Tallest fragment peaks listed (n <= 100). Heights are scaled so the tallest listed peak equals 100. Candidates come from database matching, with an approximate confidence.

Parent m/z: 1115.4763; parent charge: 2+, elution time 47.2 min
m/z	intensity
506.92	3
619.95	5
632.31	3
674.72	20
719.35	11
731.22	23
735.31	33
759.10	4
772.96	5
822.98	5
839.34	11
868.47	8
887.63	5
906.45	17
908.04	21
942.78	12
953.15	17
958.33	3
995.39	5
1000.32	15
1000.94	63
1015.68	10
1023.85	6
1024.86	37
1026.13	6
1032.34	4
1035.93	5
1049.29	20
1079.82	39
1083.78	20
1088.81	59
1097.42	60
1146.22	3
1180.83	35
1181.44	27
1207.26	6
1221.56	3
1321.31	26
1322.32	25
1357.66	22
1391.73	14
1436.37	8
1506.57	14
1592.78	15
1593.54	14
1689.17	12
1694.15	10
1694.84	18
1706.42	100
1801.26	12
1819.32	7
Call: M[Dioxidation]GGSGNGGSGNTGDPLDSILNDY (prob. 0.35)
Observed mass: 2228.938 Da
Peak identities:
  632.31 b8-H2O
  719.35 b9-H2O
  839.34 y7
  908.04 b11
  1032.34 y9-NH3
  1049.29 y9 or b13-NH3
  1181.44 b14
  1221.56 y11
  1391.73 b16
  1436.37 y13
  1506.57 b17
  1694.84 y17
  1706.42 b19

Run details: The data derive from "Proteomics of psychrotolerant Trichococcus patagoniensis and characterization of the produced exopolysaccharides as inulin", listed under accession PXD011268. Source species: Trichococcus patagoniensis. Sample conditions: strain: DSM 18806T; material: cells; treatment: growth at 30 °C; extract: French press lysate, in-gel tryptic digest; fraction: gel slice d. Digestion: trypsin. Measured on LTQ Orbitrap (CID). Fragment m/z values are accurate only to about 0.5.